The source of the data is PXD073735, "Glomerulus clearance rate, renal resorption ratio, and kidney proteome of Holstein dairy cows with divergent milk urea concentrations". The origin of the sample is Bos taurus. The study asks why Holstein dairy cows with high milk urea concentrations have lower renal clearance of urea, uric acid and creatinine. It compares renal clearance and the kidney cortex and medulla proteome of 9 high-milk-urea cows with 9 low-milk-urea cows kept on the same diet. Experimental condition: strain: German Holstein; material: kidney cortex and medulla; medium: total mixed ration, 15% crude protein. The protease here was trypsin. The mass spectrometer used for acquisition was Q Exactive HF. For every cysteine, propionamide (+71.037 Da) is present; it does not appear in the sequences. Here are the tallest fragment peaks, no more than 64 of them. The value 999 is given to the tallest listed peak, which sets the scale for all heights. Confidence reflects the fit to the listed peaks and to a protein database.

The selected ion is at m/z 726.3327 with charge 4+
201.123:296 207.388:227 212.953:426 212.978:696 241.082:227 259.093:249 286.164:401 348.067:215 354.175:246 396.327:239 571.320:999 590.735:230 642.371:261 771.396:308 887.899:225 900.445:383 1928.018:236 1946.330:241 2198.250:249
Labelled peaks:
y6: 571.320
y6^2: 286.164
y8: 771.396
y9: 900.445
b2: 201.123
b15^2: 887.899
int(EE-H2O): 241.082
int(EE): 259.093
int(APGQ): 354.175
Top hit: VTEGTIREEQEEDEEEVEEAPGQAAK
ID confidence: about even
Neutral mass: 2901.302 Da